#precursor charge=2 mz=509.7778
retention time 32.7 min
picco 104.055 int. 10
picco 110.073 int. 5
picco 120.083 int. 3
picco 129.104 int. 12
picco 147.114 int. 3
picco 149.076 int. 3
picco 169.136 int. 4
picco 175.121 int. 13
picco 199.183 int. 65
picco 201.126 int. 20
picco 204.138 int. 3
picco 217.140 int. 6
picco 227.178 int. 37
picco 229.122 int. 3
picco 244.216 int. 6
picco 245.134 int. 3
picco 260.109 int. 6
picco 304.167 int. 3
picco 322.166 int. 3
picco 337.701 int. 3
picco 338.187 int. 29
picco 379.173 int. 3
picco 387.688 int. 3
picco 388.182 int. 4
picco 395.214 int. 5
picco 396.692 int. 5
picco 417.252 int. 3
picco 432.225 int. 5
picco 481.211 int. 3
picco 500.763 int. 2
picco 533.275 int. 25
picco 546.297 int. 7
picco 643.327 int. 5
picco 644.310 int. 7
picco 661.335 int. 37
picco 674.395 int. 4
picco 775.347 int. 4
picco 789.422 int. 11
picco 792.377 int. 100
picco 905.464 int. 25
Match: ILMQTQER
Confidence in the match: 99%
Calculated monoisotopic mass: 1017.5277 Da; Mass error: +13.1 ppm; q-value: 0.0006; Protein's organism: Carnobacterium maltaromaticum; Observed mass: 1017.541 Da; Order taken from the database: none
Interpreted peaks: 175.121 is y1, 304.167 is y2, 432.225 is y3, 533.275 is y4, 661.335 is y5, 792.377 is y6, 396.692 is y6^2, 905.464 is y7, 227.178 is b2, 643.327 is y5-H2O, 644.310 is y5-NH3, 322.166 is y5-H2O^2, 775.347 is y6-NH3, 387.688 is y6-H2O^2, 388.182 is y6-NH3^2, 199.183 is a2, 217.140 is internal LM-CO, 245.134 is internal LM, 260.109 is internal MQ, 104.055 is immonium M

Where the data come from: Conditions of this sample: material: bacterial cells; medium: meat simulation medium; time: exponential growth phase. The protein sample was treated with trypsin for digestion. Run on Q Exactive HF-X, fragmented with HCD.